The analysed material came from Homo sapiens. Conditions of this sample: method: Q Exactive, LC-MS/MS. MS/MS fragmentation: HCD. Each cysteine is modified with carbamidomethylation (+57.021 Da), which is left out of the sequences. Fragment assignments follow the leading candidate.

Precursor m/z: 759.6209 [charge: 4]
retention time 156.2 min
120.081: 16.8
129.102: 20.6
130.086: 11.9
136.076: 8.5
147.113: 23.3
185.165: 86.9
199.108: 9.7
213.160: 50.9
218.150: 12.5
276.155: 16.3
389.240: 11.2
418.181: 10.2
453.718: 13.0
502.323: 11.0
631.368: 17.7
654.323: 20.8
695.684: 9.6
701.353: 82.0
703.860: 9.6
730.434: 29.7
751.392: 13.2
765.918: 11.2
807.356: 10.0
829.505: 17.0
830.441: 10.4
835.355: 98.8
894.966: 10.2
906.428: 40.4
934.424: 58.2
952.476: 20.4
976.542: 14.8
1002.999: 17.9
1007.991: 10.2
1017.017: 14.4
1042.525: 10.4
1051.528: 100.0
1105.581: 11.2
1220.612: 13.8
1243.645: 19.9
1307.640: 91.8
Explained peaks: y19(2+) 1051.528; b9 835.355; y19(3+) 701.353; b10 934.424; a10 906.428; y1 147.113; y1-18 129.102; y17(2+) 952.476; y18(2+) 1002.999; y2 218.150; y1-17 130.086; y14(2+) 765.918; y15(2+) 830.441; y19-18(2+) 1042.525; y16(2+) 894.966; b9(2+) 418.181; a9 807.356; int. PT 199.108
Assignment: MRSMASGGGVPTDEEQATGLEREIMLAAK
Assignment confidence: 90%
Mods: none
Calculated mass: 3034.4522 Da
Precursor mass error: +0.8 ppm
Bond coverage: 9 of 28
Taxon: Homo sapiens